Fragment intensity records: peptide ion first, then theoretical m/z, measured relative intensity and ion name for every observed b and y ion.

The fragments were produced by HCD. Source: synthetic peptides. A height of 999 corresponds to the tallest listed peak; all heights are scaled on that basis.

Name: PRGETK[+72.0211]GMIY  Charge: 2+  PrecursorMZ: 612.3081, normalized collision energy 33
182.081 : 207 y1
254.161 : 30 b2
295.165 : 134 y2
371.198 : 50 b6^2
399.709 : 351 b7^2
440.225 : 49 b4
465.229 : 72 b8^2
541.273 : 40 b5
741.389 : 70 b6
798.410 : 759 b7
929.451 : 999 b8
1042.535 : 155 b9

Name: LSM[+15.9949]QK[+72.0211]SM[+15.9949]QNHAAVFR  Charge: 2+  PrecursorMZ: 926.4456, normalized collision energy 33
175.119 : 586 y1
322.187 : 999 y2
421.256 : 562 y3
476.217 : 400 b4
492.293 : 851 y4
563.330 : 826 y5
700.389 : 804 y6
814.432 : 425 y7
942.490 : 486 y8
1089.526 : 277 y9
1176.558 : 894 y10
1376.674 : 273 y11

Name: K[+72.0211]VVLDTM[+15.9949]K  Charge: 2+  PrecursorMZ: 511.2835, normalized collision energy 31
147.113 : 999 y1
294.148 : 132 y2
300.192 : 436 b2
312.157 : 81 y5^2
314.189 : 4 b5^2
395.196 : 141 y3
399.260 : 191 b3
411.225 : 25 y7^2
510.223 : 102 y4
623.307 : 317 y5
627.371 : 30 b5
722.375 : 464 y6
821.444 : 173 y7